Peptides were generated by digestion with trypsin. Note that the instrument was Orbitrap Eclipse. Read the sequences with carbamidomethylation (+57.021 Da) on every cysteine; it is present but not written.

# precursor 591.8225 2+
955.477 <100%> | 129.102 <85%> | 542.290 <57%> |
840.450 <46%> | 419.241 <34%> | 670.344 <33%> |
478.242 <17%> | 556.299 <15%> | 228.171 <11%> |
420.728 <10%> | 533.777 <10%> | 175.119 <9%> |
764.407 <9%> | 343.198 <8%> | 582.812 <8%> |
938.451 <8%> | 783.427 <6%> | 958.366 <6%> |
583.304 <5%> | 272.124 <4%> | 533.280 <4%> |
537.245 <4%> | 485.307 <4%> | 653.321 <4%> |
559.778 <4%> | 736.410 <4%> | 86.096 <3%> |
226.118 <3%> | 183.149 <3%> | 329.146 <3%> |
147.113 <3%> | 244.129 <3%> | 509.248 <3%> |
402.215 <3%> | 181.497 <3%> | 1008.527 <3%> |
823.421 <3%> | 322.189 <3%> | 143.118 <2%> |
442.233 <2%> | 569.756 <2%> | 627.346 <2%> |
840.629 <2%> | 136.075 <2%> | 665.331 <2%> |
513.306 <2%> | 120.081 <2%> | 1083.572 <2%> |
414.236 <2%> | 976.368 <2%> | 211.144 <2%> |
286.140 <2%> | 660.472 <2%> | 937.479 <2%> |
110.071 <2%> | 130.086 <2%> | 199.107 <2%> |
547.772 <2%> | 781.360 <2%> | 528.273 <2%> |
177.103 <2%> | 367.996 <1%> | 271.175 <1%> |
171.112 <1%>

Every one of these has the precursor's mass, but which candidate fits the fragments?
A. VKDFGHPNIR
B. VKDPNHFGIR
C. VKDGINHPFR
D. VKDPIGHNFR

C
The b and y ions that match come to 10 for A, 10 for B, 18 for C and 11 for D.

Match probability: 99%
Peaks accounted for:
y1	175.119
y2	322.189
y3	419.241
y4	556.299
y5	670.344
y6	783.427
y7	840.450
y7^2+	420.728
y8	955.477
y8^2+	478.242
y9	1083.572
y9^2+	542.290
b2	228.171
b3	343.198
b5	513.306
b6	627.346
b7	764.407
b9	1008.527
y3-NH3	402.215
y5-NH3	653.321
y7-NH3	823.421
y8-NH3	938.451
y9-H2O^2+	533.280
y9-NH3^2+	533.777
b2-NH3	211.144
a5	485.307
a7	736.410
internal-GI-CO	143.118
internal-GI	171.112
internal-KD	244.129
internal-DGI	286.140
internal-KDGI	414.236
L/I immonium	86.096
H immonium	110.071
F immonium	120.081